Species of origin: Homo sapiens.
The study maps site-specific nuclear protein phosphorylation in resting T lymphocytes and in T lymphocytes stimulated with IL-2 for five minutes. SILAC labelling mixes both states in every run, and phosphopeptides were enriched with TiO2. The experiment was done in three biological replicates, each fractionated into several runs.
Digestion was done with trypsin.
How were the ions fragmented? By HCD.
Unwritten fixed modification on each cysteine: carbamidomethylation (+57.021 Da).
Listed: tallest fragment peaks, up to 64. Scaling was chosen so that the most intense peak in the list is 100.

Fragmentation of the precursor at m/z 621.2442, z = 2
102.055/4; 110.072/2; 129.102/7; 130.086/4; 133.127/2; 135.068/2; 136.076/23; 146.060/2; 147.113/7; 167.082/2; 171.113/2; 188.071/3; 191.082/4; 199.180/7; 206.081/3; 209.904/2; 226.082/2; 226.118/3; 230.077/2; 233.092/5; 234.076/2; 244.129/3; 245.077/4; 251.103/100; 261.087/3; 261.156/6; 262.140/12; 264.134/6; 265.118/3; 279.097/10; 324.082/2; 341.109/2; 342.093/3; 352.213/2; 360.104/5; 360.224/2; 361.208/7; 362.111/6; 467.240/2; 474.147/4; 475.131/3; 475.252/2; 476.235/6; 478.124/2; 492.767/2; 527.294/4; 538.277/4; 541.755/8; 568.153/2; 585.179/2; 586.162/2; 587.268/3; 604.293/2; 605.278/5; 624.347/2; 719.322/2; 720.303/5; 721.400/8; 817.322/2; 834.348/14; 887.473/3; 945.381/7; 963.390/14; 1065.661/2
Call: DYENDEDVN(deam)K
Chance of being right: 0.99
Mods: deamidation on N9
Formula: C50H72N12O25
Monoisotopic mass: 1240.4732 Da
Explained intensity: 67%
Species: Homo sapiens
Residues whose order the peaks leave open: D1-Y2
Fragment assignments:
102.055/4 "Imm-E"; 110.072/2 "?"; 129.102/7 "y1-H2O"; 130.086/4 "y1-NH3"; 133.127/2 "?"; 135.068/2 "?"; 136.076/23 "Imm-Y"; 146.060/2 "?"; 147.113/7 "y1"; 167.082/2 "?"; 171.113/2 "?"; 188.071/3 "?"; 191.082/4 "?"; 199.180/7 "?"; 206.081/3 "?"; 209.904/2 "?"; 226.082/2 "?"; 226.118/3 "?"; 230.077/2 "int. ND"; 233.092/5 "?"; 234.076/2 "?"; 244.129/3 "y2-H2O"; 245.077/4 "int. DE"; 251.103/100 "a2"; 261.087/3 "b2-H2O"; 261.156/6 "?"; 262.140/12 "y2"; 264.134/6 "?"; 265.118/3 "?"; 279.097/10 "b2"; 324.082/2 "?"; 341.109/2 "?"; 342.093/3 "int. DED-H2O"; 352.213/2 "?"; 360.104/5 "int. DED"; 360.224/2 "?"; 361.208/7 "y3"; 362.111/6 "?"; 467.240/2 "?"; 474.147/4 "int. NDED"; 475.131/3 "?"; 475.252/2 "?"; 476.235/6 "y4"; 478.124/2 "?"; 492.767/2 "?"; 527.294/4 "?"; 538.277/4 "?"; 541.755/8 "?"; 568.153/2 "?"; 585.179/2 "?"; 586.162/2 "?"; 587.268/3 "y5-H2O"; 604.293/2 "?"; 605.278/5 "y5"; 624.347/2 "?"; 719.322/2 "?"; 720.303/5 "y6"; 721.400/8 "?"; 817.322/2 "y7-NH3"; 834.348/14 "y7"; 887.473/3 "?"; 945.381/7 "y8-H2O"; 963.390/14 "y8"; 1065.661/2 "?"